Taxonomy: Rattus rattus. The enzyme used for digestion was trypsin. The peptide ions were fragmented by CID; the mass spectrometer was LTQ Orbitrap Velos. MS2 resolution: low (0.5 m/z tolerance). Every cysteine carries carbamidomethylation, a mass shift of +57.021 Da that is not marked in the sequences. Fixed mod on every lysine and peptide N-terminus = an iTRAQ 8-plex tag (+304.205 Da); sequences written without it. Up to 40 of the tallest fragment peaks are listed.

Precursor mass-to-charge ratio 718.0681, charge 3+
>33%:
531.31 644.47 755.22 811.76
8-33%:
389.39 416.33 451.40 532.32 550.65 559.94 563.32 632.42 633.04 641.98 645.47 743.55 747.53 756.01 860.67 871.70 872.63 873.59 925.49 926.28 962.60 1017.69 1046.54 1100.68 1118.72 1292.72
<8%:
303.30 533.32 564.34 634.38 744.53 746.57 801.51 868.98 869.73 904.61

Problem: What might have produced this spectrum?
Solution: {"LDGLNSLTYQVLDIQR": "99%"}

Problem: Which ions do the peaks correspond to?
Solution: y(2) +QR = 303.30; y(3) +I = 416.33; y(4) +D = 531.31; y(5) +L = 644.47; y(6) +V = 743.55; y(7) +Q = 871.70; b(6) = 904.61; b(7) +L = 1017.69; b(8) +T = 1118.72; b(11)²⁺ +YQV = 755.22; b(12)²⁺ +L = 811.76; b(13)²⁺ +D = 868.98; b(14)²⁺ +I = 925.49; y(14)-H2O²⁺ = 801.51; b(8)-H2O = 1100.68; b(9)-H2O²⁺ = 632.42; y(4) 13C = 532.32; y(5) 13C = 645.47; y(6) 13C = 744.53